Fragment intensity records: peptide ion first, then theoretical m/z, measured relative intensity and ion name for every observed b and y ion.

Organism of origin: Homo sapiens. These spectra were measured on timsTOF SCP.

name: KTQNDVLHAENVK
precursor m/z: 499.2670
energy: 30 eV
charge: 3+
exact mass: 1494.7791
246.181,16 (y2)
349.185,36 (y6++)
358.208,13 (b3)
360.224,16 (y3)
405.727,17 (y7++)
455.261,16 (y8++)
468.749,14 (b8++)
472.251,34 (b4)
489.267,23 (y4)
504.267,20 (b9++)
512.775,16 (y9++)
560.304,73 (y5)
568.788,18 (b10++)
569.796,13 (y10++)
587.278,45 (b5)
625.810,43 (b11++)
633.826,25 (y11++)
675.344,23 (b12++)
684.349,37 (y12++)
686.347,25 (b6)
697.363,100 (y6)
799.431,29 (b7)
810.447,34 (y7)
909.515,13 (y8)
936.490,5 (b8)
1007.527,11 (b9)
1024.542,12 (y9)
1138.585,12 (y10)
1250.612,11 (b11)
//

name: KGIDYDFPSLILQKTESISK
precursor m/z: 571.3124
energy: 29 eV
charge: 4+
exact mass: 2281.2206
517.298,100 (y9++)
577.298,66 (b5)
664.351,51 (y6)
673.898,40 (y12++)
692.325,36 (b6)
722.424,57 (y13++)
1023.478,48 (b9)
//

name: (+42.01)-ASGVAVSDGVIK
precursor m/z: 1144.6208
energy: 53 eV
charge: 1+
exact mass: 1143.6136
357.177,81 (b4)
416.287,98 (y4)
428.214,65 (b5)
527.282,60 (b6)
531.314,59 (y5)
614.314,83 (b7)
618.346,100 (y6)
717.414,42 (y7)
786.363,35 (b9)
788.451,42 (y8)
885.431,71 (b10)
887.520,47 (y9)
944.541,27 (y10)
998.515,59 (b11)
1031.573,8 (y11)
//

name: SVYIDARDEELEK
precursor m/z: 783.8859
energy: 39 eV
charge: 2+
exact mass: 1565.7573
276.155,74 (y2)
350.171,69 (b3)
463.255,62 (b4)
518.282,16 (y4)
578.282,69 (b5)
647.325,100 (y5)
762.352,43 (y6)
920.447,55 (b8)
989.490,28 (y8)
1049.490,48 (b9)
1104.517,35 (y9)
//

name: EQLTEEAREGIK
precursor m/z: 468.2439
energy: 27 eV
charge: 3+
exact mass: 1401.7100
258.108,27 (b2)
260.197,16 (y2)
317.218,19 (y3)
337.203,24 (y6++)
401.725,5 (y7++)
446.261,23 (y4)
466.246,80 (y8++)
516.770,100 (y9++)
572.267,7 (b10++)
573.312,51 (y10++)
602.362,13 (y5)
628.810,28 (b11++)
637.341,4 (y11++)
673.399,33 (y6)
802.442,18 (y7)
931.484,18 (y8)
1032.532,9 (y9)
//

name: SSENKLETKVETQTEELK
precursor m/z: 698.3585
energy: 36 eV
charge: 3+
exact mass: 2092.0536
389.239,50 (y3)
418.157,37 (b4)
509.264,78 (b9++)
546.252,56 (b5)
558.798,81 (b10++)
602.825,84 (y10++)
619.330,57 (y5)
623.320,77 (b11++)
653.348,85 (y11++)
659.336,87 (b6)
737.873,50 (b13++)
747.388,47 (y6)
774.412,88 (y13++)
788.378,100 (b7)
788.397,36 (b14++)
848.436,64 (y7)
889.426,64 (b8)
960.002,73 (y16++)
977.479,59 (y8)
1017.521,7 (b9)
1076.547,63 (y9)
1116.589,8 (b10)
//

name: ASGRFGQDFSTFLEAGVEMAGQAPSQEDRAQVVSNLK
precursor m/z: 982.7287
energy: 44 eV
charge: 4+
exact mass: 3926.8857
372.199,77 (b4)
461.272,100 (y4)
483.725,63 (b9++)
519.267,50 (b5)
560.340,60 (y5)
576.289,59 (b6)
577.765,56 (b11++)
651.299,70 (b12++)
693.870,54 (y12++)
704.347,83 (b7)
707.841,100 (b13++)
772.362,69 (b14++)
785.913,94 (y14++)
787.467,54 (y7)
807.881,67 (b15++)
819.374,57 (b8)
821.431,96 (y15++)
836.392,50 (b16++)
885.461,89 (y16++)
913.971,92 (y17++)
949.490,58 (y18++)
950.447,94 (b18++)
966.443,80 (b9)
1015.010,94 (y19++)
1079.531,63 (y20++)
1079.997,45 (b21++)
1129.066,69 (y21++)
1157.576,54 (y22++)
1301.591,48 (b12)
1314.158,33 (y25++)
1414.675,8 (b13)
//

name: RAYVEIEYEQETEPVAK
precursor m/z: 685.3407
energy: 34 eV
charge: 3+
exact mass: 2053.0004
218.150,8 (y2)
228.146,6 (b2)
245.642,9 (b4++)
310.164,10 (b5++)
317.218,8 (y3)
322.684,10 (y6++)
366.706,11 (b6++)
391.209,13 (b3)
414.271,58 (y4)
431.227,17 (b7++)
451.235,16 (y8++)
490.277,29 (b4)
512.759,14 (b8++)
515.756,12 (y9++)
543.314,25 (y5)
577.280,6 (b9++)
597.288,10 (y10++)
619.320,85 (b5)
641.309,8 (b10++)
644.361,44 (y6)
661.809,9 (y11++)
705.830,10 (b11++)
732.404,68 (b6)
756.354,10 (b12++)
773.404,46 (y7)
861.446,100 (b7)
869.402,4 (b14++)
901.463,23 (y8)
1024.510,32 (b8)
1030.505,20 (y9)
1153.552,8 (b9)
1193.568,14 (y10)
1281.611,4 (b10)
1322.611,3 (y11)
1410.654,3 (b11)
//